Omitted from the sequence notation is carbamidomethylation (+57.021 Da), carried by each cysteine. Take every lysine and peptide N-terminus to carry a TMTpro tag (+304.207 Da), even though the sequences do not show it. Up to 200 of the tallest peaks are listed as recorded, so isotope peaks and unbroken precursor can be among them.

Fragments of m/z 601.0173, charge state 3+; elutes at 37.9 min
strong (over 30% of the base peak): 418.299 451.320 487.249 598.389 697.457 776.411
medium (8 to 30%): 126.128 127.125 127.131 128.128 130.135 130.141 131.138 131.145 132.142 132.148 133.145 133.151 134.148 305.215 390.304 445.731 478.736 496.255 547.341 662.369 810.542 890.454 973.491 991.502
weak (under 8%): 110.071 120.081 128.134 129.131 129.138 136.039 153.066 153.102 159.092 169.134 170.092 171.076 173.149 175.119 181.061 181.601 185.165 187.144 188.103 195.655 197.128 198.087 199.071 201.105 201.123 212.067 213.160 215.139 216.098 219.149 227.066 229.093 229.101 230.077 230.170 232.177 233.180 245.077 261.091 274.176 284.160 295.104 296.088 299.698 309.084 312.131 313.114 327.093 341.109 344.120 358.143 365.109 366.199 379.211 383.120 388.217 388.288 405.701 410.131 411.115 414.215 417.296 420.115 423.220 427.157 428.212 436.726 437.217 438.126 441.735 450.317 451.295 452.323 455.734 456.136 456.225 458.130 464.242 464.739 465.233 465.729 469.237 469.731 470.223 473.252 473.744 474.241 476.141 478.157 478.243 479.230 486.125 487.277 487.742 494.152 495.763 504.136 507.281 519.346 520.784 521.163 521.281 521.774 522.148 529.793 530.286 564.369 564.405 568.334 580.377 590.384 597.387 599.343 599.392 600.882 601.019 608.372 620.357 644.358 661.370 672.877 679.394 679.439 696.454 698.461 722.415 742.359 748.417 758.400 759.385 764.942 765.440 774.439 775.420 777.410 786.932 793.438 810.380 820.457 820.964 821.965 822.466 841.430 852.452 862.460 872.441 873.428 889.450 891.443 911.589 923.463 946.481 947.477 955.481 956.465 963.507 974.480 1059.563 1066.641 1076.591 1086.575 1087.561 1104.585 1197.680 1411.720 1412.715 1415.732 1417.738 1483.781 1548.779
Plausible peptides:
#1 LEPMDTIFVK (75%)
#2 LEPMDTIVFK (25%)
Observed mass: 1800.030 Da
Ion assignments for the leading candidate: [(451.320, "y1"), (697.457, "y3"), (810.542, "y4"), (911.589, "y5"), (418.299, "b1"), (547.341, "b2"), (890.454, "b5"), (991.502, "b6"), (1104.585, "b7"), (973.491, "b6-H2O"), (1086.575, "b7-H2O"), (390.304, "a1"), (519.346, "a2"), (601.019, "p³⁺"), (358.143, "EPM internal"), (120.081, "immonium F"), (305.215, "whole tag"), (126.128, "reporter"), (127.125, "reporter"), (127.131, "reporter"), (128.128, "reporter"), (128.134, "reporter"), (129.131, "reporter"), (129.138, "reporter"), (130.135, "reporter"), (130.141, "reporter"), (131.138, "reporter"), (131.145, "reporter"), (132.142, "reporter"), (132.148, "reporter"), (133.145, "reporter"), (133.151, "reporter"), (134.148, "reporter"), (452.323, "y1 isotope"), (698.461, "y3 isotope")]

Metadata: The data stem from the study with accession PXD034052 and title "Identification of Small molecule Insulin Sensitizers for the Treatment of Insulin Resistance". The sample was taken from Mus musculus. Experimental condition: multiplex: pooled TMTpro-16plex channels of mixed experimental conditions. The proteins underwent trypsin digestion. The peptide ions were fragmented by HCD; the mass spectrometer was Orbitrap Eclipse.